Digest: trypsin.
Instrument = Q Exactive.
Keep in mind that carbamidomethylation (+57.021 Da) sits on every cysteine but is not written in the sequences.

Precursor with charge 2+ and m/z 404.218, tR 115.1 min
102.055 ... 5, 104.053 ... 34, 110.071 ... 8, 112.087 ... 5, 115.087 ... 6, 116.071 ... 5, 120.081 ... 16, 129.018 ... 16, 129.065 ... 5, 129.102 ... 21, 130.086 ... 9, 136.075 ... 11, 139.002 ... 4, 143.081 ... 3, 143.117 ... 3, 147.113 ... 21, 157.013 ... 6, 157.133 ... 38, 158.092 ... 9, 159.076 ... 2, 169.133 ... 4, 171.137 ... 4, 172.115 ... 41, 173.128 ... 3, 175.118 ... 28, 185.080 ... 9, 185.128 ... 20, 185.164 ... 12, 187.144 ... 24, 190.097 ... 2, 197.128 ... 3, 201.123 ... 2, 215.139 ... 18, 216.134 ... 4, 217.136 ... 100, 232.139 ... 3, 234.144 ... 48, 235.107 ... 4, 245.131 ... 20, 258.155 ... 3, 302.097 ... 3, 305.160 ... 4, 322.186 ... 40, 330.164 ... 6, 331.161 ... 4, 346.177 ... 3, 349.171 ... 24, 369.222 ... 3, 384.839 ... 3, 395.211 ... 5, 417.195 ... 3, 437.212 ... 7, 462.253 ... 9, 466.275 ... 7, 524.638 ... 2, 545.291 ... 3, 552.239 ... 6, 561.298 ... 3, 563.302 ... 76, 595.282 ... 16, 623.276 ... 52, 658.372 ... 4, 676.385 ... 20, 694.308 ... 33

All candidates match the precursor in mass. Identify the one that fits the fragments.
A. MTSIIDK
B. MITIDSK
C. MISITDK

MITIDSK, labeled B. Matched b and y ion counts: 2 for A, 8 for B and 4 for C.

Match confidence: near certain, 99%
Fragment assignments:
104.053 → Imm-M
129.102 → y1-H2O
130.086 → y1-NH3
147.113 → y1
187.144 → IT-CO internal
197.128 → IT-H2O internal
215.139 → IT internal
216.134 → y2-H2O
217.136 → a2
234.144 → y2
245.131 → b2
330.164 → TID internal
331.161 → y3-H2O
346.177 → b3
349.171 → y3
395.211 → p-H2O^2
417.195 → TIDS internal
462.253 → y4
545.291 → y5-H2O
563.302 → y5
658.372 → y6-H2O
676.385 → y6
Apparently also in the isolation window: LAADDFR, charge 2, m/z 404.20; its peaks: y1 175.118, b2 185.128, y2 322.186, y3 437.212, y4 552.239, y5 623.276, y6 694.308